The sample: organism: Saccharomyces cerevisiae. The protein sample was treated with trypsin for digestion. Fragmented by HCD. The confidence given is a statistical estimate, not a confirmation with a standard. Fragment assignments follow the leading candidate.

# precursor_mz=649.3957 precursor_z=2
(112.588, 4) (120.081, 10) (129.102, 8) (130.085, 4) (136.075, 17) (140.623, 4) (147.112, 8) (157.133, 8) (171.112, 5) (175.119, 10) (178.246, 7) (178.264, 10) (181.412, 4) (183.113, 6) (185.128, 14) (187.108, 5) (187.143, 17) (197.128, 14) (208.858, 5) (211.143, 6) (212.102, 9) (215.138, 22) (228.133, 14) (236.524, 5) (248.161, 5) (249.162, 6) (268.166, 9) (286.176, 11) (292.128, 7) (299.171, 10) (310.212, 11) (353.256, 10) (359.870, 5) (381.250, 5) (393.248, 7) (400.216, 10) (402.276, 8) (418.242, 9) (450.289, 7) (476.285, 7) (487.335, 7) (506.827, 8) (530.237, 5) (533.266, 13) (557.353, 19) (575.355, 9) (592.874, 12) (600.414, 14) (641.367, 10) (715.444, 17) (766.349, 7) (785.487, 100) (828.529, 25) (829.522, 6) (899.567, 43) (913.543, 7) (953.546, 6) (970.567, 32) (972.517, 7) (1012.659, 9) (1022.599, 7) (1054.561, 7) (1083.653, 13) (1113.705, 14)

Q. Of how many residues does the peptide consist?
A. Peptide length = 12 residues.

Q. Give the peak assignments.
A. y1 at 175.119, a2 at 187.143, b2-H2O at 197.128, b2 at 215.138, internal LGQ at 299.171, b3-H2O at 310.212, y7^2 at 393.248, internal TLGQ at 400.216, y4 at 476.285, y5 at 575.355, y7 at 785.487, y8 at 913.543, y9-NH3 at 953.546, y9 at 970.567, y10 at 1083.653

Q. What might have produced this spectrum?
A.
  ITLGQPIVTSLR, confident

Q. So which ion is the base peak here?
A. The identity of the m/z 785.487 peak is y7: the last 7 residues (PIVTSLR), charge 1+.

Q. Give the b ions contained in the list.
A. b2.

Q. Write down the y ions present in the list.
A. y1, y4, y5, y7, y8, y9 and y10.

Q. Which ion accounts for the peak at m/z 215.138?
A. Peak m/z 215.138 -> b2: the first 2 residues (IT), charge 1+.